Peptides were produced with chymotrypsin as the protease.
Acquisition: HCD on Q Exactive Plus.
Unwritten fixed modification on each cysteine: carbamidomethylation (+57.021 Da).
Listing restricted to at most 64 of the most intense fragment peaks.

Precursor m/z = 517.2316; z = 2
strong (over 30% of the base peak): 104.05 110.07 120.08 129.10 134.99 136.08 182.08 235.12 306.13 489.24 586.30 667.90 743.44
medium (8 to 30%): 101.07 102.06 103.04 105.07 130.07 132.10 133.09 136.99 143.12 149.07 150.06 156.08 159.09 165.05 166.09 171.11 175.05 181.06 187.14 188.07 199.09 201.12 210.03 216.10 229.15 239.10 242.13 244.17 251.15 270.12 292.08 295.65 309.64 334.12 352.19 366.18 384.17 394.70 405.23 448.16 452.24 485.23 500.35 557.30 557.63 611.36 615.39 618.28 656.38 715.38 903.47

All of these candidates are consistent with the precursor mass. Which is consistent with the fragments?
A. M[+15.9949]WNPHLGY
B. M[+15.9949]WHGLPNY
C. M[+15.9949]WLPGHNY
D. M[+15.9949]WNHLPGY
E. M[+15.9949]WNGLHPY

Option A, M[+15.9949]WNPHLGY. Matched b and y ion counts: 7 for A, 2 for B, 2 for C, 5 for D and 5 for E.

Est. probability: 0.99
Fragment ions:
mz,ion
182.08,y1
239.10,y2
352.19,y3
489.24,y4
586.30,y5
334.12,b2
448.16,b3
270.12,b2-CH4SO
384.17,b3-CH4SO
618.28,b5-CH4SO
306.13,a2
485.23,p-CH4SO++
405.23,PHLG internal
104.05,immonium M
110.07,immonium H
136.08,immonium Y
159.09,immonium W